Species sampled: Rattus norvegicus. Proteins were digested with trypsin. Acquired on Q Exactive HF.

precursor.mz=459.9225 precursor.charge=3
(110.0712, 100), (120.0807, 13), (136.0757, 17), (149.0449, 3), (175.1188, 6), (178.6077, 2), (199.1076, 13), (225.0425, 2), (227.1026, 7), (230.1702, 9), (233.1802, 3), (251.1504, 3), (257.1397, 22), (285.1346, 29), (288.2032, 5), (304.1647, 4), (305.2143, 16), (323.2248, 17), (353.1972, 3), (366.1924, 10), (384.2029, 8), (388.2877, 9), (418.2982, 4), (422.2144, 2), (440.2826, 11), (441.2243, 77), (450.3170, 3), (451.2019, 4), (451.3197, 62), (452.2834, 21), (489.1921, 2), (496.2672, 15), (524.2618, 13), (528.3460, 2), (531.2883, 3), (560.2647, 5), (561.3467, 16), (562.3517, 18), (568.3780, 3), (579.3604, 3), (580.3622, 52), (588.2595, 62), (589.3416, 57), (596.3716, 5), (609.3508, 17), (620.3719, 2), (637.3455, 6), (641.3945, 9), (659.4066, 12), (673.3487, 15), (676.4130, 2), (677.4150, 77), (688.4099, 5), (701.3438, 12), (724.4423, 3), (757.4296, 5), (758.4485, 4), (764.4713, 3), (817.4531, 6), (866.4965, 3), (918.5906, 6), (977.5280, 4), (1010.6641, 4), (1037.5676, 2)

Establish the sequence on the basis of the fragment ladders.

The precursor has m/z 459.9225 and charge 3+, which gives a neutral mass of 1376.746 Da.

y ions read from the C-terminal end; the starting point is water plus a proton (19.018):
y1 451.3197: +432.3019 = K(+304.21)
y2 580.3622: +129.0425 = E
y3 677.4150: +97.0528 = P
From the final y ion to the full peptide (MH+): 700.34 = an unread stretch

b series, N-terminal end first, starting from the mass of a proton (1.007):
b2 285.1346: +284.1273 = a mass that would fit F + H
b3 384.2029: +99.0683 = V
b4 441.2243: +57.0214 = G
b5 588.2595: +147.0352 = M(+15.99)
b6 701.3438: +113.0843 = L/I
From: last b ion; to: whole peptide (MH+ - H2O); difference: 658.40 = an unread stretch

These steps get as far as {284.1273}VGM[+15.9949]LPEK[+304.2071], leaving the gaps open. L is written for L/I.

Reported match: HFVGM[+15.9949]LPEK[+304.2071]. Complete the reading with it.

284.1273 = HF (calculated 284.127)
Calculated mass 1376.745 Da; observed 1376.746 Da.

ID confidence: very high, 99%
Assigned peaks: 110.07 (immonium H); 677.42 (y3); 441.22 (b4); 588.26 (b5); 451.32 (y1); 580.36 (y2); 285.13 (b2); 257.14 (a2); 562.35 (y2-H2O); 305.21 (whole tag); 673.35 (a6); 524.26 (b5-CH4SO); 199.11 (internal PE-CO); 120.08 (immonium F); 701.34 (b6); 659.41 (y3-H2O); 366.19 (b3-H2O); 384.20 (b3); 227.10 (internal PE); 637.35 (b6-CH4SO); 560.26 (a5); 304.16 (internal FVG); 977.53 (y6-NH3); 451.20 (internal FVGM[+15.9949])